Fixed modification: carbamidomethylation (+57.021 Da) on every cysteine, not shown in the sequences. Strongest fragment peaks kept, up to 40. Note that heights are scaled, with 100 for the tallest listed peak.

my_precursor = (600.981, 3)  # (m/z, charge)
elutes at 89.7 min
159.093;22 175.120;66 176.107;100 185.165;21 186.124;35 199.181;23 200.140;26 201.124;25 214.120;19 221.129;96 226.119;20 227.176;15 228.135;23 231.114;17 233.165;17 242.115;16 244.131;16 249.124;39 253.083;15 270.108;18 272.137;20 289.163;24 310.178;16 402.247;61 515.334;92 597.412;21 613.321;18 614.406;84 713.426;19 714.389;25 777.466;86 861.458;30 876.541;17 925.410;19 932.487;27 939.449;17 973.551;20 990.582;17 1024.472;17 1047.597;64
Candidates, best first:
#1 FTFDDKGNVYVIINR [very strong]
Chemical formula: C83H125N21O24
Calculated mass: 1799.9206 Da
Intensity explained: 68%
Backbone bonds with an ion: 10 of 14
Neutral mass: 1799.921 Da
Residues the ladder does not order: F1-T2, F3-K6
Peak identities:
175.120	y1
289.163	y2
402.247	y3
515.334	y4
614.406	y5
777.466	y6
876.541	y7
990.582	y8
1047.597	y9
249.124	b2
925.410	b8
1024.472	b9
272.137	y2-NH3
973.551	y8-NH3
231.114	b2-H2O
221.129	a2
186.124	int. KG
199.181	int. II-CO
200.140	int. IN-CO
214.120	int. NV
227.176	int. II
228.135	int. IN
244.131	int. DK

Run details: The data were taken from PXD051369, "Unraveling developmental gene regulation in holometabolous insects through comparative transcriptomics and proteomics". Species of origin: Bombyx mori. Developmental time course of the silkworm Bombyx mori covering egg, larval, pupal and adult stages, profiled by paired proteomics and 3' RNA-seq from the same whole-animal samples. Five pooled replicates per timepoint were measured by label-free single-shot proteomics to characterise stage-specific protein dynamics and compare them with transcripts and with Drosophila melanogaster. Experimental condition: material: whole animal; time: pupa, day 3 post-pupation; stage: pupa. Digestion: trypsin. Acquisition: HCD on Orbitrap Exploris 480.